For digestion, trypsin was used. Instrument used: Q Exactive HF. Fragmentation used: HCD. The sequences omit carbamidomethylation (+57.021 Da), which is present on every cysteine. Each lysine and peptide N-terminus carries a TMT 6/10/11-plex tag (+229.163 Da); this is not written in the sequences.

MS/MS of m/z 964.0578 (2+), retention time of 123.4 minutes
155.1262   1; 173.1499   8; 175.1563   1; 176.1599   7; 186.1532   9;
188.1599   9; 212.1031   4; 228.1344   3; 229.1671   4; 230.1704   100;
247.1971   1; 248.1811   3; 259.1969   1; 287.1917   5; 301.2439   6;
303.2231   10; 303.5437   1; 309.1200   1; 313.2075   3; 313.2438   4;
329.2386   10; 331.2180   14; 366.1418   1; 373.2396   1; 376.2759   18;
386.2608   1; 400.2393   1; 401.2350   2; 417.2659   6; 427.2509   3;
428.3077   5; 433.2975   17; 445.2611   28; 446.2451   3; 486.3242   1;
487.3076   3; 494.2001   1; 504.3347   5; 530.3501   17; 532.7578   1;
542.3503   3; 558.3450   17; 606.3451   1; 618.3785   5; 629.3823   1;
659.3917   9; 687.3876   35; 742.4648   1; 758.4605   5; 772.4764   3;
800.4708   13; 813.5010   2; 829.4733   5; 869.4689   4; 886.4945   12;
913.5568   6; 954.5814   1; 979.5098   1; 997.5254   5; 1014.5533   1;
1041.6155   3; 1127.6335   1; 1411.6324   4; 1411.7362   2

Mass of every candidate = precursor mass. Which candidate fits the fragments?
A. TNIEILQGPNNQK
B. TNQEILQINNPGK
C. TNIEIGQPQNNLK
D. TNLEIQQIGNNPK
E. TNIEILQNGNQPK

TNIEILQGPNNQK (A).

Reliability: 99%
Annotated peaks: y1 (376.28), y2 (504.33), y3 (618.38), y5 (829.47), y6 (886.49), y7 (1014.55), y8 (1127.63), b1 (331.22), b2 (445.26), b3 (558.35), b4 (687.39), b5 (800.47), b6 (913.56), b7 (1041.62), y2-H2O (486.32), y2-NH3 (487.31), y6-NH3 (869.47), y7-NH3 (997.53), b2-H2O (427.25), a1 (303.22), a2 (417.27), a3 (530.35), a4 (659.39), a5 (772.48), internal-PN (212.10), internal-NI (228.13), intact tag (230.17)
Likely interfering peptide: VVNSLAKPIDGK (2+), giving b2 (428.31), y2 (433.30), b3 (542.35), b4 (629.38), b5 (742.46), y5 (758.46), b6 (813.50)